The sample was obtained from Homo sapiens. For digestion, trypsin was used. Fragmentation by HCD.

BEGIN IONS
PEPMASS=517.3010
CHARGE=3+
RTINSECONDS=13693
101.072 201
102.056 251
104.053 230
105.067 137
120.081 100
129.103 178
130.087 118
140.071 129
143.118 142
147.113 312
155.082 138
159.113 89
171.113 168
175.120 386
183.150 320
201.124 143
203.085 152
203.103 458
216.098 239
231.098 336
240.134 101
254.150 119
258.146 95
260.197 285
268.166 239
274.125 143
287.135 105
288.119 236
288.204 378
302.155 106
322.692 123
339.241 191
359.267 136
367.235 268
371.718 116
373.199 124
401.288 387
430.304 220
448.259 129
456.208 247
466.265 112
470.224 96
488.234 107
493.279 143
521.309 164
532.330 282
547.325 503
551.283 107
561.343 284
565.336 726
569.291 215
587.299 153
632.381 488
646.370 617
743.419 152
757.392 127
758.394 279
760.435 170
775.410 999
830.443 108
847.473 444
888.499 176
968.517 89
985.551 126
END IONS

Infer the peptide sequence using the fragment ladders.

A neutral mass of 1548.881 Da follows from the precursor at m/z 517.3010 with charge 3+.

y series, read from the C-terminus, starting from water plus a proton (19.018):
y1 175.120: +156.102 = R
y2 288.204: +113.084 = L/I
y3 401.288: +113.084 = L/I
y4 532.330: +131.042 = M
y5 646.370: +114.040 = N
y6 775.410: +129.040 = E
y7 888.499: +113.089 = L/I
y8 985.551: +97.052 = P
Going from the last y ion to the whole peptide (MH+): 564.34 = a gap of unknown composition

b series, N-terminal end first, starting from the mass of a proton (1.007):
b 254.150: +253.143 = a gap that could be P + R
b 367.235: +113.085 = L/I
b 565.336: +198.101 = a gap that could be P + T

That gives <gap 253.143>L<gap 198.101>PLENMLLR; these steps do not settle the rest. L is written for L/I.

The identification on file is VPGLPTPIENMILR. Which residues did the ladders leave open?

VPG weighs 253.143, for the gap of 253.143.
PT weighs 198.100, for the gap of 198.101.
Peptide mass: 1548.870 Da (calculated).

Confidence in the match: 0.99
Matched peaks: 102.056 [E immonium], 104.053 [M immonium], 175.120 [y1], 254.150 [b3], 268.166 [internal PGL], 288.204 [y2], 339.241 [a4], 367.235 [b4], 401.288 [y3], 466.265 [internal PGLPT], 493.279 [y8 2+], 532.330 [y4], 547.325 [b6-H2O], 565.336 [b6], 646.370 [y5], 758.394 [y6-NH3], 775.410 [y6], 888.499 [y7], 968.517 [y8-NH3], 985.551 [y8]